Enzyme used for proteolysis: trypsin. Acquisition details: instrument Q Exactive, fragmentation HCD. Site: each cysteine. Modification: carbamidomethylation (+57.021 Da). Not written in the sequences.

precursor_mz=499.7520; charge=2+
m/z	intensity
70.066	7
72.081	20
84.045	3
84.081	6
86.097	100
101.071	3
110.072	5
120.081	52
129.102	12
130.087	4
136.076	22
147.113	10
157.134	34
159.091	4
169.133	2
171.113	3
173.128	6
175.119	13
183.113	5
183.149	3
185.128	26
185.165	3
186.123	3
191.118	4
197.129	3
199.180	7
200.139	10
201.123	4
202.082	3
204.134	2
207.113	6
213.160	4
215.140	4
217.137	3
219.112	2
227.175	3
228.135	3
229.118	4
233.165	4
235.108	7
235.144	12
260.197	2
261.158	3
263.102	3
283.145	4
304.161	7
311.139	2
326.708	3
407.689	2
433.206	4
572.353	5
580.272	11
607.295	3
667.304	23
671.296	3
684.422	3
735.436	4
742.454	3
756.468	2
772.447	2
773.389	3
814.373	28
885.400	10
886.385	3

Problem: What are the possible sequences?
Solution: LAFSFEER, 99%

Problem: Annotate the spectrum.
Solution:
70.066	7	?
72.081	20	?
84.045	3	immonium E-H2O
84.081	6	?
86.097	100	immonium L/I
101.071	3	?
110.072	5	?
120.081	52	immonium F
129.102	12	?
130.087	4	?
136.076	22	?
147.113	10	?
157.134	34	a(2)
159.091	4	?
169.133	2	?
171.113	3	?
173.128	6	?
175.119	13	y(1)
183.113	5	?
183.149	3	?
185.128	26	b(2)
185.165	3	?
186.123	3	?
191.118	4	int(AF-CO)
197.129	3	?
199.180	7	?
200.139	10	?
201.123	4	?
202.082	3	?
204.134	2	?
207.113	6	int(FS-CO)
213.160	4	?
215.140	4	?
217.137	3	?
219.112	2	int(AF)
227.175	3	?
228.135	3	?
229.118	4	?
233.165	4	?
235.108	7	int(FS)
235.144	12	?
260.197	2	?
261.158	3	?
263.102	3	?
283.145	4	?
304.161	7	y(2)
311.139	2	?
326.708	3	?
407.689	2	y(6) 2+
433.206	4	y(3)
572.353	5	?
580.272	11	y(4)
607.295	3	?
667.304	23	y(5)
671.296	3	?
684.422	3	?
735.436	4	?
742.454	3	?
756.468	2	?
772.447	2	?
773.389	3	?
814.373	28	y(6)
885.400	10	?
886.385	3	?

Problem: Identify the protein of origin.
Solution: Malic enzyme (PSYICH_LOCUS2304, A0A9P0CJJ4), residues 98 to 105.

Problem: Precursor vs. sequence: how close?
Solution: Theoretical m/z = 499.7507, thus error = +2.6 ppm.